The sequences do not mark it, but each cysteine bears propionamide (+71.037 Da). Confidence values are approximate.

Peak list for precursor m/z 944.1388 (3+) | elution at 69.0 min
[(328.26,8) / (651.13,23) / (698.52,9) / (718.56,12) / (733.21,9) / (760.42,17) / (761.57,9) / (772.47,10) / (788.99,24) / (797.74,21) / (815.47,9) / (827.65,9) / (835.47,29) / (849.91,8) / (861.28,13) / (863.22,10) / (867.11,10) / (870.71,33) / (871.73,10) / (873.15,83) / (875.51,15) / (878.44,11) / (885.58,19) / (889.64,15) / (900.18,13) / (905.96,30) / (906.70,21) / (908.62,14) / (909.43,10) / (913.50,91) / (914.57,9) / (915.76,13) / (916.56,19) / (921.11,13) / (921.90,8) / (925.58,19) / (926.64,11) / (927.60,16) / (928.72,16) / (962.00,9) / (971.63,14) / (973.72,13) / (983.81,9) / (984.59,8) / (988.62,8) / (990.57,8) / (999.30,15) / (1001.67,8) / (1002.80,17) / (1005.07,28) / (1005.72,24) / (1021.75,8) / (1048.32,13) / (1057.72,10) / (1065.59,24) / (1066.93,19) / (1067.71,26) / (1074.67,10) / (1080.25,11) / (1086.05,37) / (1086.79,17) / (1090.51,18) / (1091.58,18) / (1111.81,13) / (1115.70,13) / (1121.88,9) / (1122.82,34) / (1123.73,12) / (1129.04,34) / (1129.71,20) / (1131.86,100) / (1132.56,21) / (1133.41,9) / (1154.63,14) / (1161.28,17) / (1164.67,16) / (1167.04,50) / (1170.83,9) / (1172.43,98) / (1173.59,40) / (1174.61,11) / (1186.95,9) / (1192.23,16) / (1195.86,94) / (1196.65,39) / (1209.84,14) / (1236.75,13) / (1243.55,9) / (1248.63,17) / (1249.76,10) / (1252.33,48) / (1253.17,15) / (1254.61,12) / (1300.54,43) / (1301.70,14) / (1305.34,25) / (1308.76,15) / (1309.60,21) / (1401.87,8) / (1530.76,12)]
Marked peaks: b3 at 328.26; y11++ at 651.13; b6 at 698.52; y6 at 772.47; y13++ at 788.99; b7 at 827.65; y14++ at 870.71; y21+++ at 873.15; y7 at 885.58; y22+++ at 905.96; b16++ at 973.72; y16++ at 1002.80; y17++ at 1066.93; b9 at 1091.58; b18++ at 1111.81; y9 at 1115.70; y18++ at 1131.86; b19++ at 1161.28; y10 at 1172.43; y10 isotope at 1173.59; y19++ at 1195.86; y20++ at 1252.33; b10 at 1254.61; y11 at 1300.54; y11 isotope at 1301.70; y21++ at 1308.76; b11 at 1401.87; b12 at 1530.76
Candidates, best first:
1. DVLLKEETYYFEKGDDIYVLSYK - secure
Theoretical neutral mass: 2829.4000 Da | Bond coverage: 17 of 22 | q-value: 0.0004 | Measured neutral mass: 2829.395 Da | Order taken from the database: T8-Y9, L20-K23

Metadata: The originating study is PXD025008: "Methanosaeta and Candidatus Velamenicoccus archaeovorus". Recorded for this sample: run type: fraction series; organism: Methanosaeta and Candidatus Velamenicoccus archaeovorus (enrichment culture); material: cells; medium: methanogenic medium with limonene as carbon source; fraction: gel slice 10. Enzyme: trypsin. Instrument: LTQ Orbitrap Velos (fragmentation by CID). Low-resolution MS/MS; allow 0.5 m/z on fragment masses.